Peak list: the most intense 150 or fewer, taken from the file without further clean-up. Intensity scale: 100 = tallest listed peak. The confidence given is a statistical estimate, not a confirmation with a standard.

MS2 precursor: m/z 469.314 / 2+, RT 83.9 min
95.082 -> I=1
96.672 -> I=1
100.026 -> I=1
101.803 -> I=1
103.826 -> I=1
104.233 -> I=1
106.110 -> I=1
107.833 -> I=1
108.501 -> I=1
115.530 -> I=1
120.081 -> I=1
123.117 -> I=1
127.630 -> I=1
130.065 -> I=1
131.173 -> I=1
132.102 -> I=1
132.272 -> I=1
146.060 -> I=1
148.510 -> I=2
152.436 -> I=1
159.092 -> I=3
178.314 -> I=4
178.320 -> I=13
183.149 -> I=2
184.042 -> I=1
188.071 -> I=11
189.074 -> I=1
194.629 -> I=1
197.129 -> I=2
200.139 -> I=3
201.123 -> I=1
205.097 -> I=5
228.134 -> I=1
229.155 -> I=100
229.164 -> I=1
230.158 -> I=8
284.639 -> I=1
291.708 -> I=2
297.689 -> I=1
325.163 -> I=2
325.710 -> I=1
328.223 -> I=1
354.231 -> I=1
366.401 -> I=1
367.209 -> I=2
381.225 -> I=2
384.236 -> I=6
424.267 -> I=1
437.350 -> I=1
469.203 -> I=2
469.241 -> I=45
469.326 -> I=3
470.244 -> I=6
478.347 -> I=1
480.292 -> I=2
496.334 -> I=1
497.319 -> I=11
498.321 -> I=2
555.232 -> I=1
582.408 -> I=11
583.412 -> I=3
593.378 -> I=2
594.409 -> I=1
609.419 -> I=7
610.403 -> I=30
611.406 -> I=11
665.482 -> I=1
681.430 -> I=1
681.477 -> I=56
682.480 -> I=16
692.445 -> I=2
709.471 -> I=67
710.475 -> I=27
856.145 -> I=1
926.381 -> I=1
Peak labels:
132.102: y1
229.155: y2
328.223: y3
228.134: b2
384.236: b3
497.319: b4
610.403: b5
709.471: b6
367.209: b3-NH3
480.292: b4-NH3
593.378: b5-NH3
692.445: b6-NH3
200.139: a2
469.326: a4
582.408: a5
681.477: a6
197.129: VP internal
230.158: y2 13C
498.321: b4 13C
583.412: a5 13C
611.406: b5 13C
682.480: a6 13C
710.475: b6 13C
Best candidate: NIRIIVPL
Conf.: almost certain
Runners-up: none found
Mods: none
Calculated monoisotopic mass: 936.6120 Da
Backbone bonds with an ion: 6 of 7
From protein: Immunoglobulin J chain (JCHAIN, P01591)
Species: Homo sapiens
Neutral mass: 936.613 Da

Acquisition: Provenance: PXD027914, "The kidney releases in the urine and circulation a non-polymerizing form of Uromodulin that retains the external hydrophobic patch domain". Species of origin: Homo sapiens. Conditions of this sample: method: Orbitrap Fusion Lumos, chymotrypsin digest, EThcD. Proteolytic enzyme: chymotrypsin. Tandem mass spectra were obtained by HCD.